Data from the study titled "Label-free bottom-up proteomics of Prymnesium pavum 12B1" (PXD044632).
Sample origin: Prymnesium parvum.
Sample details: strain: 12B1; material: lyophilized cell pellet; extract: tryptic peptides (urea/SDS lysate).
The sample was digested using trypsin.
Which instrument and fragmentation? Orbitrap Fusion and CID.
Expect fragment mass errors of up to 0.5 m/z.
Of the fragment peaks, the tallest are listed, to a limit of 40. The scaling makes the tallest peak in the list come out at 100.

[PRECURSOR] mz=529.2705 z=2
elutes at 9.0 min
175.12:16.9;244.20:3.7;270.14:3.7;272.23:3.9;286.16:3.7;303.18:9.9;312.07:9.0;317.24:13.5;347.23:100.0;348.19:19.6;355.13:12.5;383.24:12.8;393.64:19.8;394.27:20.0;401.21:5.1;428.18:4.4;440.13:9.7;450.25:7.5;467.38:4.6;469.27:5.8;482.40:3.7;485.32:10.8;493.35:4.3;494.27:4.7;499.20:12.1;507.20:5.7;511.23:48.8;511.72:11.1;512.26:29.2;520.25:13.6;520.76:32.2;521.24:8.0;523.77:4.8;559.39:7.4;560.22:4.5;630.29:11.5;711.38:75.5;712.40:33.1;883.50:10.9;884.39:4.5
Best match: VGDRAPDTAR (secure, 99%)
Chemical formula: C42H72N16O16; Mass error: -4.5 ppm; Matched intensity: 54%; Source protein: Uncharacterized protein (AB1Y20_013620, A0AB34IJ36); Protein positions: 67-76; Organism: Prymnesium parvum; Precursor neutral mass: 1056.526 Da; Residues the ladder does not order: V1-D3, P6-D7, T8-A9
Ions assigned:
- 175.12: y1
- 347.23: y3
- 559.39: y5
- 630.29: y6
- 393.64: y7++
- 272.23: b3
- 428.18: b4
- 499.20: b5
- 711.38: b7
- 883.50: b9
- 482.40: b5-NH3
- 244.20: a3
- 520.76: precursor-H2O++
- 712.40: b7 isotope